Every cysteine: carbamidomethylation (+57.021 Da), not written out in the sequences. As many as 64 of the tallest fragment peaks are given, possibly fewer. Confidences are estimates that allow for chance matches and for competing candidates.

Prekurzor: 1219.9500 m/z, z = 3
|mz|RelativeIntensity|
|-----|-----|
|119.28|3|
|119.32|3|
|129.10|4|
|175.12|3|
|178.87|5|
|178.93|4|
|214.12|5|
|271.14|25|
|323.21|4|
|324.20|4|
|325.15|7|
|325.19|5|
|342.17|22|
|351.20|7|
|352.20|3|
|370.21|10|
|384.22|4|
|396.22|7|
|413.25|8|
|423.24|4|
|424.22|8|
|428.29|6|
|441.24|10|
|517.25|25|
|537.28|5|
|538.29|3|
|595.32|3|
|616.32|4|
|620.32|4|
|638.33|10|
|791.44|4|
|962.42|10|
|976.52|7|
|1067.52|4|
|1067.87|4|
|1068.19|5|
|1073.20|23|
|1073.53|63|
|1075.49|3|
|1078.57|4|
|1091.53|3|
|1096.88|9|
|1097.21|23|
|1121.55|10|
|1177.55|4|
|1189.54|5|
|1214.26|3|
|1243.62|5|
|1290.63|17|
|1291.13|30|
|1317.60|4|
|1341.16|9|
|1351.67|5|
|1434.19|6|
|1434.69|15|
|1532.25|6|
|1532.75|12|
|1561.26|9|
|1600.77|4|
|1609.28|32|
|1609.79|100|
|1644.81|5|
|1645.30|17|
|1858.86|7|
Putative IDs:
* VNGVAPGPVWTPIQPASKPAEMIQNLGCEVPMNR (prob. 99%)
Elemental formula: C160H257N45O47S3 | Matched intensity: 65% | Cleavages seen: 18 of 33 | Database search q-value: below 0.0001
Ions assigned: y1 = 175.12, b2 = 214.12, b3 = 271.14, GVAP internal = 325.19, PGPV internal = 351.20, b4-H2O = 352.20, b4 = 370.21, PASK internal = 384.22, a5 = 413.25, b5-H2O = 423.24, b5-NH3 = 424.22, b5 = 441.24, y4 = 517.25, PGPVW internal = 537.28, b6 = 538.29, b7 = 595.32, y5 = 616.32, PGPVWT internal = 638.33, b9 = 791.44, y8 = 962.42, y9 = 1075.49, b11 = 1078.57, y20(2+) = 1121.55, y10 = 1189.54, p-NH3(3+) = 1214.26, y23(2+) = 1290.63, y23(2+) M+1 = 1291.13, y11 = 1317.60, y24(2+) = 1341.16, y25(2+) = 1434.19, y25(2+) M+1 = 1434.69, y27(2+) = 1532.25, y27(2+) M+1 = 1532.75, y29-NH3(2+) = 1600.77, y29(2+) = 1609.28, y29(2+) M+1 = 1609.79, y30(2+) = 1644.81, y30(2+) M+1 = 1645.30, y16 = 1858.86

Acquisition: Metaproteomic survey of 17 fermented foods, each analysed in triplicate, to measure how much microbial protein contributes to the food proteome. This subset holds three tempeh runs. Bead-beating lysis in 5% SDS, S-Trap digestion with trypsin, 1 µg peptides on 75 cm PepMap C18 nanoLC, 140 min gradient, Orbitrap Exploris 480 DDA top-15. Recorded for this sample: material: tempeh; extract: SDS lysate, S-Trap tryptic peptides. The proteins had been digested by trypsin. Fragmentation: HCD; instrument: Orbitrap Exploris 480.